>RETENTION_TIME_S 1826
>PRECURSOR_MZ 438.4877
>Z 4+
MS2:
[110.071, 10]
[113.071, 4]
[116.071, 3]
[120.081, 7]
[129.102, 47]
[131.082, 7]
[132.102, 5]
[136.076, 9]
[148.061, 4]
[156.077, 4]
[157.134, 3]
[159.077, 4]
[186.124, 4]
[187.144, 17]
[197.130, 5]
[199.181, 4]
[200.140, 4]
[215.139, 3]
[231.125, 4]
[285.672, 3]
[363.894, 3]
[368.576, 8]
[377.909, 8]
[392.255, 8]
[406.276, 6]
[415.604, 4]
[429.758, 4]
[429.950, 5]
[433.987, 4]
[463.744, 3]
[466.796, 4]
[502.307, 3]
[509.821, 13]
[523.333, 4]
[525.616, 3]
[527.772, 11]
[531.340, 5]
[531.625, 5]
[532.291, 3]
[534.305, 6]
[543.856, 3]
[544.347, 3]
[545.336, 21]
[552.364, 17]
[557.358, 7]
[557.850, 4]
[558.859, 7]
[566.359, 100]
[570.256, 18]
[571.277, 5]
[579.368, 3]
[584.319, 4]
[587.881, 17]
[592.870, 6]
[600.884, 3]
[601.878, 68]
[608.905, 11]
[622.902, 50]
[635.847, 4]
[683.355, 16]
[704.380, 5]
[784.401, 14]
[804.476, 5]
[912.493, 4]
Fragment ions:
- y5, 683.355
- y6 +T, 784.401
- y7 +K, 912.493
- y11^2, 635.847
- y12^2 +H, 704.380
- y14^3 +GK, 531.625
- b2 +GT, 159.077
- a2, 131.082
- precursor-H2O^4, 433.987
- Imm-H, 110.071
- Imm-Y, 136.076
Hits:
1. GTGKHGTSLKTLYRTM: high, 90%
Mass error: +1.2 ppm
Share of listed intensity explained: 12%
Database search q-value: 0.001
Protein: Oxidation resistance protein 1 (OXR1, Q8N573)
Location: 741-756
Organism: Homo sapiens
Residues the ladder does not order: G1-T2, G3-K4, G6-L9, L12-M16

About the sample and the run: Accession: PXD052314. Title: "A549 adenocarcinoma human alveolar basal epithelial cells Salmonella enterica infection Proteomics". Species listed for the study: Escherichia coli and Homo sapiens. Sample conditions: strain: A549; material: cells. The peptides were measured without protease digestion. The instrument in this experiment was Orbitrap Exploris 480; ions were fragmented by HCD.